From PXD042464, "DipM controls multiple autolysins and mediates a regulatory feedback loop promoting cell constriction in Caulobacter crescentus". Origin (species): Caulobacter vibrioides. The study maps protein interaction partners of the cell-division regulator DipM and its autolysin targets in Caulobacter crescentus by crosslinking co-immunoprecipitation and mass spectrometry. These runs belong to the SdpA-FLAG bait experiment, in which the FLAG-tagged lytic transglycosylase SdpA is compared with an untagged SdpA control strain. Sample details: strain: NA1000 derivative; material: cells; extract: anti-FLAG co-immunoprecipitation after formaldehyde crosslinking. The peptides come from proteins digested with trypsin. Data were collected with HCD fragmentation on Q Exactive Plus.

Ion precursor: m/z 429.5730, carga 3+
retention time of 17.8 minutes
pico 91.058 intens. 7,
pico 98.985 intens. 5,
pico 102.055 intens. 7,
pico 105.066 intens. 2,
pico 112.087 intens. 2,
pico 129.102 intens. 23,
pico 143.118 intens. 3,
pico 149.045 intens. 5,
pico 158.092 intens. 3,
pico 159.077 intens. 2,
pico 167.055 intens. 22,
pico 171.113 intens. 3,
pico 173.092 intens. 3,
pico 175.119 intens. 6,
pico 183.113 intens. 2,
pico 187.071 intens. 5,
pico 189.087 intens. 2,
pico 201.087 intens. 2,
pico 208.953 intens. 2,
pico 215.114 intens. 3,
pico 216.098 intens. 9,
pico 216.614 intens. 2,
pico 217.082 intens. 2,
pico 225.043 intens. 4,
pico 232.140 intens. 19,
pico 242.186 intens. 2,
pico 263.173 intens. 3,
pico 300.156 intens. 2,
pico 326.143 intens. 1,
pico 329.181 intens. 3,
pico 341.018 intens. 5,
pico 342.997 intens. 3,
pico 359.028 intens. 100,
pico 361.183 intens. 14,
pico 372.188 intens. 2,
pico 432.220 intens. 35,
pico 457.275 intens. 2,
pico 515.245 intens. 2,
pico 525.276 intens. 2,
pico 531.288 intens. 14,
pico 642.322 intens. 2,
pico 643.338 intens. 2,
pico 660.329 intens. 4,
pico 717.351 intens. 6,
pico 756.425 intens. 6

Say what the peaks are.
102.055 = imm E; 112.087 = imm R-NH3; 158.092 = y1-NH3; 175.119 = y1; 215.114 = y2-NH3; 216.614 = y4++; 232.140 = y2; 242.186 = b2; 300.156 = internal LGE; 329.181 = internal SQL; 361.183 = y3; 432.220 = y4; 457.275 = b4; 531.288 = y5; 642.322 = y6-H2O; 660.329 = y6; 717.351 = y7; 756.425 = b7

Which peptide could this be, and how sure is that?
LKSQLGEVAEGR (99%)

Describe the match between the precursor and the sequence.
With a calculated m/z of 429.5736, the error comes to -1.4 ppm.

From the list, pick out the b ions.
b2, b4 and b7.

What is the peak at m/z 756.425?
m/z 756.425: b7, the first 7 residues (LKSQLGE), charge 1+.

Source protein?
Phospho-2-dehydro-3-deoxyheptonate aldolase (CCNA_02385, A0A0H3CBY3), residues 50 to 61.